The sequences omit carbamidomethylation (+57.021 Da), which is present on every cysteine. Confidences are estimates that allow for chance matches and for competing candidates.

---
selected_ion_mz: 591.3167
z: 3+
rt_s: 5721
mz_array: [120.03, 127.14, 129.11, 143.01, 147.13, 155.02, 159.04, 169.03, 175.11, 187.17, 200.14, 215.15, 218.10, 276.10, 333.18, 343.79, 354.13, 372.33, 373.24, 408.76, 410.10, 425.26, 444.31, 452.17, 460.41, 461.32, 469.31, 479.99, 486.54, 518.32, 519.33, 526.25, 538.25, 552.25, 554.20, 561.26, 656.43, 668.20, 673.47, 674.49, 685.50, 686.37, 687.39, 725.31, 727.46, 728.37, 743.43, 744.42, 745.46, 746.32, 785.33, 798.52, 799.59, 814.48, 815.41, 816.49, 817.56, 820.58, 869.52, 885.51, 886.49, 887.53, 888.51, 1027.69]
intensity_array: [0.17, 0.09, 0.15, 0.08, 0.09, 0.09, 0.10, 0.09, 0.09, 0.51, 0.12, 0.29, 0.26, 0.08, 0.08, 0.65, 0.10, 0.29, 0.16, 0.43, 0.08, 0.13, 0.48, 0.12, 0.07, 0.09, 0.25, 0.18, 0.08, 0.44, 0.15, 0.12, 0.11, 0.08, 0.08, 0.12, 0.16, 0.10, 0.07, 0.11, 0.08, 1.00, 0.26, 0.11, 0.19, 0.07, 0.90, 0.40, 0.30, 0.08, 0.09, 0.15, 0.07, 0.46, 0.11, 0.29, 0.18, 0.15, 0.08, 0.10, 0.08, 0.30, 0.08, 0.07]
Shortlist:
- TLFQALAAAAAGPAGQDAK: 99%
Formula: C78H126N22O25
Calculated monoisotopic mass: 1770.9264 Da
Precursor mass error: +1.0 ppm
Protein: PTS IIA-like nitrogen regulatory protein PtsN (ptsN, A0ABU5LRB9)
Location: 24-42
Observed mass: 1770.928 Da
Peak annotations:
147.13: y1
218.10: y2
333.18: y3
461.32: y4
518.32: y5
686.37: y7
343.79: y7++
743.43: y8
372.33: y8++
814.48: y9
885.51: y10
1027.69: y12
215.15: b2
561.26: b5
674.49: b6
816.49: b8
408.76: b8++
887.53: b9
444.31: b9++
479.99: b10++
129.11: y1-H2O
200.14: y2-H2O
727.46: b7-H2O
798.52: b8-H2O
869.52: b9-H2O
187.17: a2
656.43: b6-H2O or b15++
120.03: imm. F
519.33: y5 M+1
687.39: y7 M+1
744.42: y8 M+1
799.59: b8-H2O M+1
815.41: y9 M+1
817.56: b8 M+1
886.49: y10 M+1
888.51: b9 M+1

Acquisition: Species listed for the study: Rhizobium sp. Leaf68 and Sphingomonas sp. Leaf257. The protein sample was treated with trypsin for digestion. Run on Orbitrap Fusion, fragmented with HCD. Fragment tolerance: 0.5 m/z.